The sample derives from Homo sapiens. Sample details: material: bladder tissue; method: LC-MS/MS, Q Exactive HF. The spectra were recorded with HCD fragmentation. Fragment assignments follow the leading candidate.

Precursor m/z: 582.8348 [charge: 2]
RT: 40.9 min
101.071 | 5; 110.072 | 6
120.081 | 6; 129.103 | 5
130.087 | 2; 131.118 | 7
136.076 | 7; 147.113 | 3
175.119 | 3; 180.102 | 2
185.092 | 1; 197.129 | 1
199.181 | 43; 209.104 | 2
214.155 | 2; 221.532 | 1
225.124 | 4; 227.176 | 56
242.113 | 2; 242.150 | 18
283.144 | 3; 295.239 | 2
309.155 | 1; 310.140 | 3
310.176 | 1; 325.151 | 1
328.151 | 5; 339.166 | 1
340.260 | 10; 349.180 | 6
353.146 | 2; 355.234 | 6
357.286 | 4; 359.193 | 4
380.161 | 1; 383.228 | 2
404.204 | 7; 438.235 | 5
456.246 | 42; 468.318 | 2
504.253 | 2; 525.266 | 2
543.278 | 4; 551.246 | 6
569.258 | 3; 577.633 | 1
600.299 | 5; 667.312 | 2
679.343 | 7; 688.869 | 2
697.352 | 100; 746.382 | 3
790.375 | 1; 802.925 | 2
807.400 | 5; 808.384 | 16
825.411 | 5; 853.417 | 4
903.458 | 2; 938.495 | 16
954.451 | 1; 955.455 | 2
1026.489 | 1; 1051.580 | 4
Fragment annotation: [(147.113, "y1 +K"), (359.193, "y3 +PD"), (456.246, "y4 +P"), (543.278, "y5 +S"), (600.299, "y6 +G"), (697.352, "y7 +P"), (349.180, "y7++"), (825.411, "y8 +Q"), (938.495, "y9 +L"), (1051.580, "y10 +L"), (227.176, "b2 +IL"), (340.260, "b3 +L"), (468.318, "b4 +Q"), (129.103, "y1-H2O"), (130.087, "y1-NH3"), (438.235, "y4-H2O"), (525.266, "y5-H2O"), (679.343, "y7-H2O"), (807.400, "y8-H2O"), (808.384, "y8-NH3"), (404.204, "y8-H2O++"), (199.181, "a2"), (185.092, "internal SP"), (214.155, "internal LQ-CO"), (242.113, "internal PGS"), (242.150, "internal LQ"), (310.140, "internal PPD"), (339.166, "internal PGSP"), (355.234, "internal LLQ"), (551.246, "internal PGSPPD"), (101.071, "immonium Q")]
Best hit: ILLQPGSPPDK
Match probability: 99%
Other possibilities: none close
Modifications: none
Theoretical neutral mass: 1163.6550 Da
Matched intensity: 82%
Bonds covered: 9 of 10
Source protein: Acylamino-acid-releasing enzyme (APEH, P13798)
Organism: Homo sapiens
Residues the ladder does not order: P9-D10